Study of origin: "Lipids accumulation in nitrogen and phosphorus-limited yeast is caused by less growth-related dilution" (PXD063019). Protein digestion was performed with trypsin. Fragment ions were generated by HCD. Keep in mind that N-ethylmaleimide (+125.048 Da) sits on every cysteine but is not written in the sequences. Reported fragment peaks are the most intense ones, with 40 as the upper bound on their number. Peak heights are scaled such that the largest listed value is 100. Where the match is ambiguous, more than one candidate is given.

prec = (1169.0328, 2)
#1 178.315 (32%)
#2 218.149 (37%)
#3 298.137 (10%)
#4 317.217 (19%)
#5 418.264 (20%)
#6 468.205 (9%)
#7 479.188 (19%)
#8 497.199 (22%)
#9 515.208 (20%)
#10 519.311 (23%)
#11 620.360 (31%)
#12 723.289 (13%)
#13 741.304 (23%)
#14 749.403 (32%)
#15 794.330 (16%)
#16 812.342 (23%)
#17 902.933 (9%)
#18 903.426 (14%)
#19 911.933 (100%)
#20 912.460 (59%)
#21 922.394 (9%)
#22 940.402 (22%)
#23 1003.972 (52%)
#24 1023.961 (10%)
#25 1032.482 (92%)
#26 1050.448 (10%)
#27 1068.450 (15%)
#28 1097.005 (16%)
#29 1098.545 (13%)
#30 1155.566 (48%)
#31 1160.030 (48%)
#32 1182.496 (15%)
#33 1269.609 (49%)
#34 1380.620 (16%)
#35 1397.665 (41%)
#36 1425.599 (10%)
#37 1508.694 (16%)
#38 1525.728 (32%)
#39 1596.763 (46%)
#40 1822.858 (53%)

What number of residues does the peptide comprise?
It contains 22 residues.

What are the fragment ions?
y2 (218.149), y3 (317.217), y4 (418.264), y5 (519.311), y6 (620.360), y7 (749.403), y8 (912.460), y9 (1098.545), y10 (1155.566), y11 (1269.609), y12 (1397.665), y13 (1525.728), y14 (1596.763), y16 (1822.858), y16^2+ (911.933), y18^2+ (1003.972), y19^2+ (1032.482), y20^2+ (1097.005), b6 (515.208), b8 (741.304), b9 (812.342), b10 (940.402), b11 (1068.450), b12 (1182.496), b14 (1425.599), y13-NH3 (1508.694), y16-H2O^2+ (902.933), y16-NH3^2+ (903.426), b6-H2O (497.199), b8-H2O (723.289), b9-H2O (794.330), b10-H2O (922.394), b11-H2O (1050.448), precursor-H2O^2+ (1160.030), PEA internal (298.137), WYE internal (479.188)

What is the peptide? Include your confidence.
SGEGPSPEAQQNGWYETTTVAK (0.99)

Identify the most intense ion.
m/z 911.933: y16^2+, the last 16 residues (PEAQQNGWYETTTVAK), charge 2+.

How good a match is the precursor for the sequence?
Error -2.0 ppm vs. calculated m/z 1169.0351.

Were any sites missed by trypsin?
No, none.

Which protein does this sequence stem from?
RHTO0S04e03004g1_1 (RHTO0S_04e03004g, A0A061AV08, Rhodotorula toruloides), residues 316 to 337; the same sequence is also encoded elsewhere (other genes: 1).